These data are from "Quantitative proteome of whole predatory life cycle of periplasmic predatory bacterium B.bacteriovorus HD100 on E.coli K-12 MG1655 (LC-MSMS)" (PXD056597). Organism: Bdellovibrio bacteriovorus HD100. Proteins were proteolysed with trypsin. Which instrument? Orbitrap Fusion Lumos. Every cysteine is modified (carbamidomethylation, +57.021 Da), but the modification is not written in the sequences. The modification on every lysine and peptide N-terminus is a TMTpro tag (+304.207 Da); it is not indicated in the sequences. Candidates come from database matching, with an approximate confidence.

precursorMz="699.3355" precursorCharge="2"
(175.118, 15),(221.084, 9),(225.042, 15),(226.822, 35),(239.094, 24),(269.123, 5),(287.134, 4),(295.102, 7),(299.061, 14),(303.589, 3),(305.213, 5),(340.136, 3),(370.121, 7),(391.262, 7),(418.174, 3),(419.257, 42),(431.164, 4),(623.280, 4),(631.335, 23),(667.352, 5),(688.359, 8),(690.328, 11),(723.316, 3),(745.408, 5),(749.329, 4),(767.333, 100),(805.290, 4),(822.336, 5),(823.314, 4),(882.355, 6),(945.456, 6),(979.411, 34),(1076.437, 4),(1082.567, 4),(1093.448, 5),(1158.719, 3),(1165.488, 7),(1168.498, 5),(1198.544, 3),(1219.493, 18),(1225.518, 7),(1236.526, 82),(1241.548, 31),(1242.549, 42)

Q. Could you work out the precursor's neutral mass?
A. Computed: 1396.656 Da. Method: (m/z − 1.00728) × 2.

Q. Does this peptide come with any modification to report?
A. No, nothing to report.

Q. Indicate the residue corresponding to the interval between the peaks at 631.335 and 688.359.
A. A residue mass of 57.021, that of glycine (G), matches the observed gap of 57.024.

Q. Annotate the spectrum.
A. 767.333 (y7), 419.257 (b1), 979.411 (y9), 631.335 (b3), 175.118 (y1), 690.328 (precursor-H2O²⁺), 688.359 (b4), 391.262 (a1), 945.456 (b7-H2O), 882.355 (y8), 305.213 (whole tag), 749.329 (y7-H2O), 623.280 (y5), 287.134 (y2-NH3), 418.174 (y3-NH3)

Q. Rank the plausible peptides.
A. NPDGSTSMER, very strong